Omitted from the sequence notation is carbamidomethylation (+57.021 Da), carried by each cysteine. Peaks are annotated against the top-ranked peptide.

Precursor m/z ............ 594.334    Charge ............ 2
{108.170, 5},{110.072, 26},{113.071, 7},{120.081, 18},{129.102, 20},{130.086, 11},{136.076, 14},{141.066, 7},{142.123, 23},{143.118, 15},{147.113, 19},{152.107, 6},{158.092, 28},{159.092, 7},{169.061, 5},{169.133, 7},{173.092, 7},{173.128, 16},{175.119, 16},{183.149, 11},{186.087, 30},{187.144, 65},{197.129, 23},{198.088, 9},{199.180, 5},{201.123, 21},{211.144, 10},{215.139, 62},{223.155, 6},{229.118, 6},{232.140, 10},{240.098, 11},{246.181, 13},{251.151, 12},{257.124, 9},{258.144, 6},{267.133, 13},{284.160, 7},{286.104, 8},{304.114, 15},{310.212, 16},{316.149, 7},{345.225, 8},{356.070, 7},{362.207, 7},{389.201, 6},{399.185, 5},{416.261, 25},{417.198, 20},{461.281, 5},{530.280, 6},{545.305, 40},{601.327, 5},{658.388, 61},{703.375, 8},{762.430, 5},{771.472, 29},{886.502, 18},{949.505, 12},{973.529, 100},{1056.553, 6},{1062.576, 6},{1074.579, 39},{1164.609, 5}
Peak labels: y1 175.12, y2 232.14, y3 345.23, y4 416.26, y5 545.31, y6 658.39, y7 771.47, y8 886.50, y9 973.53, y10 1074.58, b2 215.14, b4 417.20, b5 530.28, y1-NH3 158.09, b2-H2O 197.13, b3-H2O 284.16, b4-H2O 399.19, a2 187.14, a4 389.20, int. DI-CO 201.12, int. DI 229.12, int. TSD-H2O 286.10, int. TSD 304.11, int. SDI 316.15
Peptide candidates:
1. ITSDILEALGR	confident
Theoretical neutral mass: 1186.6558 Da
Share of listed intensity explained: 59%
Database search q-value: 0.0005
Source protein: Periostin (POSTN, Q15063)
Residues: 255-265
Species: Homo sapiens
Neutral mass: 1186.653 Da
Stretches of unproven order: none

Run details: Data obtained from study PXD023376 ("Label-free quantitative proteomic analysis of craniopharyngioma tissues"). Organism: Homo sapiens. Conditions of this sample: material: tumor tissue; clinical group: papillary craniopharyngioma. The proteins had been digested by trypsin. Tandem mass spectra were obtained on Q Exactive Plus by means of HCD fragmentation.